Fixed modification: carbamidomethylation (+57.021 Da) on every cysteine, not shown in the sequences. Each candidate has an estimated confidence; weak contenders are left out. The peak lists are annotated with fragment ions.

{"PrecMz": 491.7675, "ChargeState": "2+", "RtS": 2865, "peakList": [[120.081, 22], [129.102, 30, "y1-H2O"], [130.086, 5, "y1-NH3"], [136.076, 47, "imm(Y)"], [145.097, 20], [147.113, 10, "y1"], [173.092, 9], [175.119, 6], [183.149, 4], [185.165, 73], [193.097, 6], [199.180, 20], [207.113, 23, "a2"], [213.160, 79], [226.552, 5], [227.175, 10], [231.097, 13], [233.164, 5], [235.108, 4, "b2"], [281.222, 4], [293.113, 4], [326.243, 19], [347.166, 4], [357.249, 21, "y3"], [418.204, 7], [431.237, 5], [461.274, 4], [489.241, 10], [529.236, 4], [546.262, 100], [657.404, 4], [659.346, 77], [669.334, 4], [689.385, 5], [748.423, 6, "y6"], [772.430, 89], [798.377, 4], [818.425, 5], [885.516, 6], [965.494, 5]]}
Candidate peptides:
- AYEYVPLK [good]
Modified residues: none
Chemical formula: C48H71N9O13
Calculated monoisotopic mass: 981.5171 Da
Error: +3.4 ppm
Share of listed intensity explained: 19%
Backbone bonds with an ion: 3 of 7
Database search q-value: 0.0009
Precursor neutral mass: 981.520 Da
Another precursor seems to contribute: TAIGYFEVEGEKK/3 at m/z 490.92, with 173.092 is b2; 461.274 is y4; 689.385 is y6; 818.425 is y7; 965.494 is y8

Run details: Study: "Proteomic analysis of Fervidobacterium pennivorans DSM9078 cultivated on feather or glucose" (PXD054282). Sample species: Fervidobacterium pennivorans DSM 9078. Sample details: strain: DSM 9078; genome: CP003260. The digest was prepared with trypsin. The instrument was Orbitrap Exploris 480.